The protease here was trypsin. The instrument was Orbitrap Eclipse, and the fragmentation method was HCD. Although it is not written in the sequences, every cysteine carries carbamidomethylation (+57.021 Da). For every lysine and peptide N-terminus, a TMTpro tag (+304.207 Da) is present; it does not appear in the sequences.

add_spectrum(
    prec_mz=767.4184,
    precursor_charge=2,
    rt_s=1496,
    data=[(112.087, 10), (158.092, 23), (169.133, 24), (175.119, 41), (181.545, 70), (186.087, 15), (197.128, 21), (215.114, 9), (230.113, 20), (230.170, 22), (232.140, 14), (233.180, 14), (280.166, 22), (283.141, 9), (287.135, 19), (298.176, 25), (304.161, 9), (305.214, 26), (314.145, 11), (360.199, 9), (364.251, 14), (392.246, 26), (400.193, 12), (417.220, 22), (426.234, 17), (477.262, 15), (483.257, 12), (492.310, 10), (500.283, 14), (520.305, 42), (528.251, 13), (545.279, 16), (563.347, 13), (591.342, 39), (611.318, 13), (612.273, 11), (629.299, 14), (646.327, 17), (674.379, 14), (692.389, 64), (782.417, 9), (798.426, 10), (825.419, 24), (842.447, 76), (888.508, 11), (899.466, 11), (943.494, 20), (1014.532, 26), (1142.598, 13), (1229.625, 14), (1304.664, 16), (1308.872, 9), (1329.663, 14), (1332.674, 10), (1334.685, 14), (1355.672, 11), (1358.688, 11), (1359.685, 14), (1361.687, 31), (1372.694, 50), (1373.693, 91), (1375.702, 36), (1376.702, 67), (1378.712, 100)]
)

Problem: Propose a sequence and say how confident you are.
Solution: SQATPVTQGQGR
Estimated confidence: secure

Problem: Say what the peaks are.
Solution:
mz,ion
175.12,y1
232.14,y2
360.20,y3
417.22,y4
545.28,y5
646.33,y6
842.45,y8
943.49,y9
1014.53,y10
1142.60,y11
392.25,b1
520.31,b2
591.34,b3
692.39,b4
888.51,b6
158.09,y1-NH3
215.11,y2-NH3
400.19,y4-NH3
528.25,y5-NH3
629.30,y6-NH3
825.42,y8-NH3
674.38,b4-H2O
364.25,a1
492.31,a2
563.35,a3
280.17,int(TPV-H2O)
287.14,int(TQG)
298.18,int(TPV)
314.15,int(QGQ)
426.23,int(PVTQ)
483.26,int(PVTQG)
611.32,int(PVTQGQ)
112.09,imm(R-NH3)
305.21,cleaved tag

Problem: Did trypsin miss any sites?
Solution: No, none.